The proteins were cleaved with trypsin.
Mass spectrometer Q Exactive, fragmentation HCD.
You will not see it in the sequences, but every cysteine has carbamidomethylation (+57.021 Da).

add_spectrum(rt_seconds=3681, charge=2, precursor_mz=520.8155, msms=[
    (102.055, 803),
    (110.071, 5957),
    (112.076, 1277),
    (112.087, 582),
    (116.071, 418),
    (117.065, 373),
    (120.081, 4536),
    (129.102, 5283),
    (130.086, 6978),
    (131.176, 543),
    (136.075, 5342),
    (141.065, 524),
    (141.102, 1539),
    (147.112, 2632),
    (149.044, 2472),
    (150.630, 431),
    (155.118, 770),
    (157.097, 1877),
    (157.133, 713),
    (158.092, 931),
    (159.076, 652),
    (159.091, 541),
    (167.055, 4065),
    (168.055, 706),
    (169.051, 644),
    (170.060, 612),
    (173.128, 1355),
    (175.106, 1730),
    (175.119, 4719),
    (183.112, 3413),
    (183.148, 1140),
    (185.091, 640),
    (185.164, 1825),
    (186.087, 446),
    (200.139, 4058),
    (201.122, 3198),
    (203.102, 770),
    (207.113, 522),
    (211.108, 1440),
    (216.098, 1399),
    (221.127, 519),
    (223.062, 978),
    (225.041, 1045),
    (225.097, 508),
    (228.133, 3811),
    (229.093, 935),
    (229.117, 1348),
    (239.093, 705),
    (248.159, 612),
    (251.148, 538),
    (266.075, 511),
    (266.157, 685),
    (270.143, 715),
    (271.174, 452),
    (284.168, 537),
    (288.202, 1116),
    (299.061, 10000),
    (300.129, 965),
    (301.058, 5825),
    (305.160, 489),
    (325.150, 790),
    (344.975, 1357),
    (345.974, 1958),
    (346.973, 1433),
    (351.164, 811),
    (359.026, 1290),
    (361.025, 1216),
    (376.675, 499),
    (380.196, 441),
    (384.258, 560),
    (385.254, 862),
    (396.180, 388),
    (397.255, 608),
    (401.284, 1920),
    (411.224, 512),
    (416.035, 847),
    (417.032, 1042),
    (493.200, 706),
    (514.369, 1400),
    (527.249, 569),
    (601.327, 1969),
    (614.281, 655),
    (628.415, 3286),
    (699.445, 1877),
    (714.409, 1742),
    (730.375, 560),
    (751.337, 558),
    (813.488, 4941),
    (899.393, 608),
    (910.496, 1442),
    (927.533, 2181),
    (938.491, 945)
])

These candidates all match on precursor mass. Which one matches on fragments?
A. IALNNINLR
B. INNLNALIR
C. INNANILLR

The answer is C. How many b and y ions match? 3 for A, 7 for B and 10 for C.

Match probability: 99%
Matched peaks:
112.087: imm R-NH3
158.092: y1-NH3
175.119: y1
200.139: a2
211.108: b2-NH3
228.133: b2
271.174: y2-NH3
288.202: y2
300.129: int. NNA
325.150: b3-NH3
384.258: y3-NH3
396.180: b4-NH3
401.284: y3
514.369: y4
527.249: b5
628.415: y5
699.445: y6
813.488: y7
910.496: y8-NH3
927.533: y8